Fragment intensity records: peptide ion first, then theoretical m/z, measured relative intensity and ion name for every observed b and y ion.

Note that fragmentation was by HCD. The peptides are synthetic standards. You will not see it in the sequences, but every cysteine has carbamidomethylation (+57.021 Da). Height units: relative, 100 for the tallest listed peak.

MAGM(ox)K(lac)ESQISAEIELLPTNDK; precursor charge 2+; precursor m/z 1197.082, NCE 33
147.113/14.1 = y1, 260.106/8.2 = b3, 376.183/14.2 = y3, 407.142/6.5 = b4, 477.230/7.6 = y4, 574.283/100.0 = y5
687.367/18.2 = y6, 736.300/9.0 = b6, 1329.690/9.1 = y12, 1442.774/10.0 = y13

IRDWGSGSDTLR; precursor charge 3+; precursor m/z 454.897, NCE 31
175.119/65.9 = y1, 193.113/5.0 = b3²⁺, 252.642/4.9 = y4²⁺, 270.192/14.5 = b2, 286.153/5.1 = b4²⁺, 288.203/41.6 = y2
296.158/18.8 = y5²⁺, 314.664/13.6 = b5²⁺, 324.669/1.0 = y6²⁺, 358.180/7.8 = b6²⁺, 368.185/3.7 = y7²⁺, 385.219/60.3 = b3
386.690/7.6 = b7²⁺, 389.251/87.3 = y3, 396.696/1.6 = y8²⁺, 430.206/8.6 = b8²⁺, 504.278/98.3 = y4, 538.244/5.2 = b10²⁺
571.299/22.9 = b4, 591.310/91.3 = y5, 625.300/13.8 = y11²⁺, 628.320/96.8 = b5, 648.331/100.0 = y6, 715.352/20.3 = b6
735.363/24.8 = y7, 772.374/28.8 = b7, 792.385/8.1 = y8, 859.406/9.3 = b8

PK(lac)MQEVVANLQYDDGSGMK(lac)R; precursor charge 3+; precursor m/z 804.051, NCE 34
175.119/61.6 = y1, 298.176/32.7 = b2, 343.663/8.8 = b5²⁺, 375.235/10.3 = y2, 393.197/17.4 = b6²⁺, 429.217/21.4 = b3
442.731/19.1 = b7²⁺, 478.250/8.5 = b8²⁺, 506.276/6.6 = y3, 557.275/22.3 = b4, 563.297/25.0 = y4, 591.813/16.4 = b10²⁺
650.329/13.7 = y5, 686.318/50.5 = b5, 707.350/53.5 = y6, 785.386/80.9 = b6, 822.377/50.0 = y7, 884.455/32.6 = b7
937.404/59.7 = y8, 955.492/33.2 = b8, 1069.535/22.1 = b9, 1100.468/100.0 = y9, 1228.526/33.7 = y10, 1341.610/12.4 = y11
1455.653/9.0 = y12

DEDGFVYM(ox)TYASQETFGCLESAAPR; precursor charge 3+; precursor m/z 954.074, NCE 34
175.119/31.7 = y1, 272.172/28.8 = y2, 343.209/100.0 = y3, 360.104/9.2 = b3

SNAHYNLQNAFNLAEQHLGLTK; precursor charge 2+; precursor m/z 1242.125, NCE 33
202.082/15.5 = b2, 248.160/12.3 = y2, 410.178/100.0 = b4, 418.266/44.2 = y4, 531.350/33.9 = y5, 573.242/54.0 = b5
668.409/33.5 = y6, 687.284/30.7 = b6, 796.468/23.0 = y7, 800.369/25.6 = b7, 925.510/19.9 = y8, 928.427/11.8 = b8
996.547/19.2 = y9, 1113.507/12.3 = b10, 1223.674/14.5 = y11, 1370.743/13.7 = y12

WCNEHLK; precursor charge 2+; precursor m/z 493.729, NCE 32
147.113/47.2 = y1, 260.197/30.9 = y2, 320.674/0.5 = y5²⁺, 347.117/15.8 = b2, 364.134/8.5 = b5²⁺, 397.256/20.8 = y3
400.690/5.9 = y6²⁺, 461.160/2.8 = b3, 526.298/9.1 = y4, 590.203/2.4 = b4, 640.341/58.0 = y5, 727.262/7.7 = b5
800.372/100.0 = y6, 840.346/7.8 = b6

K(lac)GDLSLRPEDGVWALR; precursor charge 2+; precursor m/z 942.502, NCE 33
175.119/100.0 = y1, 258.145/13.2 = b2, 288.203/15.2 = y2, 359.240/11.2 = y3, 373.172/36.3 = b3, 545.319/9.5 = y4
701.409/87.2 = y6, 756.420/18.4 = y13²⁺, 816.436/7.6 = y7, 842.473/7.6 = b7, 1042.532/43.3 = y9, 1068.568/8.3 = b9
1183.595/46.8 = b10, 1339.685/7.7 = b12

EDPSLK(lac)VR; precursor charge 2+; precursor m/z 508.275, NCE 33
175.119/33.8 = y1, 245.077/10.0 = b2, 274.187/20.5 = y2, 294.197/1.3 = y4²⁺, 386.240/100.0 = y6²⁺, 443.753/0.9 = y7²⁺
474.303/47.9 = y3, 587.388/44.6 = y4, 674.420/92.6 = y5, 771.472/65.9 = y6, 886.499/1.0 = y7

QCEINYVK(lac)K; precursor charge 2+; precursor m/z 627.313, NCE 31
147.113/66.9 = y1, 347.229/100.0 = y2, 362.205/2.3 = y5²⁺, 418.139/0.7 = b3, 446.297/26.4 = y3, 531.223/1.2 = b4
554.261/2.4 = b8²⁺, 609.361/53.9 = y4, 723.404/37.7 = y5, 836.488/16.7 = y6, 965.530/26.4 = y7, 1107.514/0.9 = b8

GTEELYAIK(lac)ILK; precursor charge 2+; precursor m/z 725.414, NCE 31
147.113/30.7 = y1, 159.076/67.8 = b2, 260.197/19.4 = y2, 373.281/39.0 = y3, 417.162/29.6 = b4, 460.794/5.9 = y7²⁺
530.246/5.7 = b5, 573.397/31.5 = y4, 686.481/25.0 = y5, 693.309/17.6 = b6, 757.518/57.6 = y6, 764.346/7.3 = b7
877.430/0.6 = b8, 920.582/100.0 = y7, 1033.666/38.1 = y8, 1162.708/17.0 = y9, 1291.751/1.6 = y10